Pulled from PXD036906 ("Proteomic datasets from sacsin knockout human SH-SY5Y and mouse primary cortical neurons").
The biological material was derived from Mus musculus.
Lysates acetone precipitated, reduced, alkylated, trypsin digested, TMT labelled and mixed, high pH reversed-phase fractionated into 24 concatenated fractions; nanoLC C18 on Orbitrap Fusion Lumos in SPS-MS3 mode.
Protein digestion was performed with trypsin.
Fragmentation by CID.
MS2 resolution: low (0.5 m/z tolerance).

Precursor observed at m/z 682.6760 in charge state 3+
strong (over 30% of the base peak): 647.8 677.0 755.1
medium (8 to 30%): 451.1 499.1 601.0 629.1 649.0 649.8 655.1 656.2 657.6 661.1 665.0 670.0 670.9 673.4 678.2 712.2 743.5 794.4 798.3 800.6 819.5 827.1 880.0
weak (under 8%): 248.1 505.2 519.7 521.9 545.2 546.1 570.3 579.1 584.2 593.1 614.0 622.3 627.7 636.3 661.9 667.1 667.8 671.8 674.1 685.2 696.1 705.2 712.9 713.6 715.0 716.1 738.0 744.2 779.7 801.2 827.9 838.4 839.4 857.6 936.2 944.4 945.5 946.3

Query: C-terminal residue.
R, that is, arginine.

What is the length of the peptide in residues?
A total of 14 residues.

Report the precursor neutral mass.
2045.006 Da, from (m/z − 1.00728) × 3.

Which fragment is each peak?
y3+ = 451.1, b11++ = 798.3, b12++ = 880.0, b4-NH3+ = 794.4, p-H2O+++ = 677.0

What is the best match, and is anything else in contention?
(tmt)-YFDRINESDPEYLR (confident)

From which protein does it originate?
Gamma-adducin (Add3, Q9QYB5), residues 24 to 37.